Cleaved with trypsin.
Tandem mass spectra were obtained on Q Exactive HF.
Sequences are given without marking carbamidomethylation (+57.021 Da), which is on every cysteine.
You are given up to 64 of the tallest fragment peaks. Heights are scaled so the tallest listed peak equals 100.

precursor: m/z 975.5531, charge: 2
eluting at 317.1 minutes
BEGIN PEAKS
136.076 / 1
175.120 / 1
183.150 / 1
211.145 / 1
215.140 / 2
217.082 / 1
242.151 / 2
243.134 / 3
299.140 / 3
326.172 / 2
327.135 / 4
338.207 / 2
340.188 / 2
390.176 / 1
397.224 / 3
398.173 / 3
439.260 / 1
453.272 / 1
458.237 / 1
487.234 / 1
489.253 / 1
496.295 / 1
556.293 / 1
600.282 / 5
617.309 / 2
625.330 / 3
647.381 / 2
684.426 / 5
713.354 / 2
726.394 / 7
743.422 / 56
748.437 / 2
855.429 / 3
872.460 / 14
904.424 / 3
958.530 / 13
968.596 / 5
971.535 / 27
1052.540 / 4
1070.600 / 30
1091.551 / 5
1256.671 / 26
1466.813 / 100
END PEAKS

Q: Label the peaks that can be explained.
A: y12 at 1466.81 | y6 at 743.42 | y9 at 1070.60 | y8 at 971.54 | y10 at 1256.67 | y7 at 872.46 | y6-NH3 at 726.39 | y7-NH3 at 855.43 | internal PLW at 397.22 | b2 at 243.13 | b3-H2O at 338.21 | a2 at 215.14 | internal VEP at 326.17 | internal LQ at 242.15 | internal PLWV at 496.30 | internal PL at 211.15 | y1 at 175.12 | internal PL-CO at 183.15

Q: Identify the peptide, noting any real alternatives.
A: EILQPLWVVEPPNFLR
Chance of being right: 99%

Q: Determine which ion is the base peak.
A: The ion at m/z 1466.813 is y12, corresponding to the last 12 residues (PLWVVEPPNFLR), charge 1+.

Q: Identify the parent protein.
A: Putative transmembrane protein (BN1205_083770, B9QE60, Toxoplasma gondii), residues 57 to 72.